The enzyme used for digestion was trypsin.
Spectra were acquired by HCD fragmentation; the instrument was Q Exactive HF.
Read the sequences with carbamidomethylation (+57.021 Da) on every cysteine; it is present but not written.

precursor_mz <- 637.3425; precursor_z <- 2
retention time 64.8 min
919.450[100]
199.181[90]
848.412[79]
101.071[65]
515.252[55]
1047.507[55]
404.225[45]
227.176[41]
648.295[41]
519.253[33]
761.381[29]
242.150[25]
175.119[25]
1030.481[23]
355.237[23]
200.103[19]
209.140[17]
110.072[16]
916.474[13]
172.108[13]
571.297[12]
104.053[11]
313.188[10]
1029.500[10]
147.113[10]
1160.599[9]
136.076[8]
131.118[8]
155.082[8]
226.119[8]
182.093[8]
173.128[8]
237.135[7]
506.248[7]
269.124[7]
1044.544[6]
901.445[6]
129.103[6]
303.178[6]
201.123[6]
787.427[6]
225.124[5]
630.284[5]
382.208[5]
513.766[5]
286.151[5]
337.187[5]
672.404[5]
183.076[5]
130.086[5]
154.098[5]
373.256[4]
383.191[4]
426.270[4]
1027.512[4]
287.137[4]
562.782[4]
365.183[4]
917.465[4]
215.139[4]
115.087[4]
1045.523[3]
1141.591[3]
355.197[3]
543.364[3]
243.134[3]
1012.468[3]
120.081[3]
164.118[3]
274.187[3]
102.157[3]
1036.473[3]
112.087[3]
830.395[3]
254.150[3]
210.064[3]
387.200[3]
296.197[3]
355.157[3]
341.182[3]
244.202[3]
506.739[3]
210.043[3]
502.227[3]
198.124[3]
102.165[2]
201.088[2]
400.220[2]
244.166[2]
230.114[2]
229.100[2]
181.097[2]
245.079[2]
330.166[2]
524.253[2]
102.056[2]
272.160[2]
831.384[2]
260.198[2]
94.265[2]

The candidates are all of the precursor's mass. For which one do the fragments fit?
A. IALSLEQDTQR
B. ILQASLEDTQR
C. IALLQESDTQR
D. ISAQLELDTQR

B (ILQASLEDTQR).

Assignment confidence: high, 99%
Annotated peaks: 175.119 y1+; 303.178 y2+; 404.225 y3+; 519.253 y4+; 648.295 y5+; 761.381 y6+; 848.412 y7+; 919.450 y8+; 1047.507 y9+; 524.253 y9++; 1160.599 y10+; 227.176 b2+; 355.237 b3+; 426.270 b4+; 286.151 y2-NH3+; 387.200 y3-NH3+; 502.227 y4-NH3+; 630.284 y5-H2O+; 830.395 y7-H2O+; 831.384 y7-NH3+; 901.445 y8-H2O+; 1029.500 y9-H2O+; 1030.481 y9-NH3+; 515.252 y9-H2O++; 199.181 a2+; 172.108 internal QA-CO; 173.128 internal SL-CO; 200.103 internal QA; 201.123 internal SL; 215.139 internal LE-CO; 225.124 internal LE-H2O; 230.114 internal TQ; 242.150 internal LQ; 243.134 internal LE; 245.079 internal ED; 254.150 internal ASL-H2O; 269.124 internal QAS-H2O; 272.160 internal ASL; 287.137 internal QAS; 313.188 internal LQA; 330.166 internal SLE; 400.220 internal LQAS; 101.071 immonium Q; 102.056 immonium E; 112.087 immonium R-NH3